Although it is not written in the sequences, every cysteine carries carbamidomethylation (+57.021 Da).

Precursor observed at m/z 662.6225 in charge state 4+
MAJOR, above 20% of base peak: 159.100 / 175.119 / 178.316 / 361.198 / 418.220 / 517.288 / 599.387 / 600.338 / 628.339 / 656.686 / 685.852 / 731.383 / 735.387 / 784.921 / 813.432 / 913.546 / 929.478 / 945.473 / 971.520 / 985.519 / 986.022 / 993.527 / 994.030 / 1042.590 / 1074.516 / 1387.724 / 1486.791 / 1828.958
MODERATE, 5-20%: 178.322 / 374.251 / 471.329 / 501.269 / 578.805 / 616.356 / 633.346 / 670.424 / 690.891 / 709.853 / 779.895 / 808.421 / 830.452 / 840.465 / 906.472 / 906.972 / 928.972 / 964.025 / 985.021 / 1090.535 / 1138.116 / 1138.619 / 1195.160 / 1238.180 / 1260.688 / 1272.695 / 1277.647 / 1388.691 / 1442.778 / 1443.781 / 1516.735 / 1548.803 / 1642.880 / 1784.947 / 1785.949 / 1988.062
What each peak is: b7+ = 813.432 | b14-H2O+ = 1486.791 | c9+ = 1042.590 | z21++ iso1 = 1138.619 | z23++ = 1238.180 | z21++ = 1138.116 | c7+ = 830.452 | c22++ = 1195.160 | c3+ = 374.251
Assignment: RSLDIPMVILGTAHPVKFPEAVEK (uncertain, 45%) / RSLDLPMVILGTAHPVKFPEAVEK (outside chance, 15%)
Measured neutral mass: 2646.461 Da
Probable co-eluting peptide: IIGVAQADKEMVDVVGWR [z=3] - y1+ = 175.119 | y2+ = 361.198 | y3+ = 418.220 | y4+ = 517.288 | y5+ = 616.356 | y6+ = 731.383 | y9+ = 1090.535

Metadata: Immunoprecipitation with anti-THP+EHP antibody; urea denaturation, TCEP reduction, chloroacetamide alkylation, PNGase F deglycosylation, trypsin/LysC or chymotrypsin digestion, C18 cleanup; Orbitrap Fusion Lumos (CID or EThcD) or Exploris 480 with FAIMS. The sample: organism: Homo sapiens; method: Orbitrap Fusion Lumos, trypsin digest, EThcD. Digestion was done with trypsin. For these spectra the fragmentation method was EThcD.